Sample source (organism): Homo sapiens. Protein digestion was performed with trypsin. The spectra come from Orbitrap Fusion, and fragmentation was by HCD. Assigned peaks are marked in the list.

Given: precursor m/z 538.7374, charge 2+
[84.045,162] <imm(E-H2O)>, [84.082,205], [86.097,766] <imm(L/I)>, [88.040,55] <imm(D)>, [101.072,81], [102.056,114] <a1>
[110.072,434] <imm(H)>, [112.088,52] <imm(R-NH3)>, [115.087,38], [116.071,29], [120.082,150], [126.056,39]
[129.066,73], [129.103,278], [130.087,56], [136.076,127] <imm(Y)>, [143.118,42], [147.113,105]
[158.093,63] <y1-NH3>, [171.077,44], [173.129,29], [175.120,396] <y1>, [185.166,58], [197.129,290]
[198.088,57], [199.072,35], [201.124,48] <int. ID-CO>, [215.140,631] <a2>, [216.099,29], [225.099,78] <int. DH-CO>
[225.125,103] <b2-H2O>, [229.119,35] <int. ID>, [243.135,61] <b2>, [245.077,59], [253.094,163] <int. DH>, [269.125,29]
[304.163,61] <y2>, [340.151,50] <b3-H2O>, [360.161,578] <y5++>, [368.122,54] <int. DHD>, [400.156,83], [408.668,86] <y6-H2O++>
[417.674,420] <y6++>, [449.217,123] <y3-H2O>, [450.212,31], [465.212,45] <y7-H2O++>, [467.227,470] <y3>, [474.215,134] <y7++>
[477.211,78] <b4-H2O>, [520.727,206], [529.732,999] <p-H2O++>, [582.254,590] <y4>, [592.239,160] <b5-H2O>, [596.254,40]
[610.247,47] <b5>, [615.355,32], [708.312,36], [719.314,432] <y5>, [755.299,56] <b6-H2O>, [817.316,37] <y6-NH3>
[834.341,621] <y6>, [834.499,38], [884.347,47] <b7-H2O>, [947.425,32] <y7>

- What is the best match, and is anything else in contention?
  EIDHDYER (confidence 0.99)